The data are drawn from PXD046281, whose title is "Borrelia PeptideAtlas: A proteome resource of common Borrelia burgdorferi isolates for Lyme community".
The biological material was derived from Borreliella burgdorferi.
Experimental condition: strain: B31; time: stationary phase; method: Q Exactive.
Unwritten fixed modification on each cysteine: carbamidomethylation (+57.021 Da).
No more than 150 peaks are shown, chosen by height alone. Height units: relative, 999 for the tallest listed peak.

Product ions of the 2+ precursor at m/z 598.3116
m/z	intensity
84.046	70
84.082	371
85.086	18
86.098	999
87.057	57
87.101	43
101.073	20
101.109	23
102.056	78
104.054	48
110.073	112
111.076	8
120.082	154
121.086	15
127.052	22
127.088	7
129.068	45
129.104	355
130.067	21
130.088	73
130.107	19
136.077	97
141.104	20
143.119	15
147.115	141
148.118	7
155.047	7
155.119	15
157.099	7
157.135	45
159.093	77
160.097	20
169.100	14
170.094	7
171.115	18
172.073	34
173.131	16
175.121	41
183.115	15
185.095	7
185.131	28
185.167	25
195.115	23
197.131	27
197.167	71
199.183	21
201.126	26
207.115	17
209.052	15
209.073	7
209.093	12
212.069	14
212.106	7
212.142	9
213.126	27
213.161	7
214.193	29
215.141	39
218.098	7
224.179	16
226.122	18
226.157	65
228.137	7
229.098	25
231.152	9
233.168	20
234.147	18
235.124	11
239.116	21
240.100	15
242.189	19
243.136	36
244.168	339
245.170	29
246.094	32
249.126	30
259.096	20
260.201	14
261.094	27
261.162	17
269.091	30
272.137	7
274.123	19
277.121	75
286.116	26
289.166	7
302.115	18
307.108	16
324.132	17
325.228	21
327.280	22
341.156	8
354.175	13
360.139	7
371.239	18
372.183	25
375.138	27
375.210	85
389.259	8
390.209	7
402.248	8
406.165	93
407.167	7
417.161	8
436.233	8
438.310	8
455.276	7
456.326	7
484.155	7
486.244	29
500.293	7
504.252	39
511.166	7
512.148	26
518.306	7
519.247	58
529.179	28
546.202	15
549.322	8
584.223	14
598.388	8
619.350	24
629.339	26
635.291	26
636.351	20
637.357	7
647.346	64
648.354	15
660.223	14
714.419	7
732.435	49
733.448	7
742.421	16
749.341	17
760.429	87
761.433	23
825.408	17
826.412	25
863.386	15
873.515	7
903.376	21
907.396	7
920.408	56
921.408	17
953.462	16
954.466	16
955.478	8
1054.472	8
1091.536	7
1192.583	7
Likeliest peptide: not identified
Observed mass: 1194.609 Da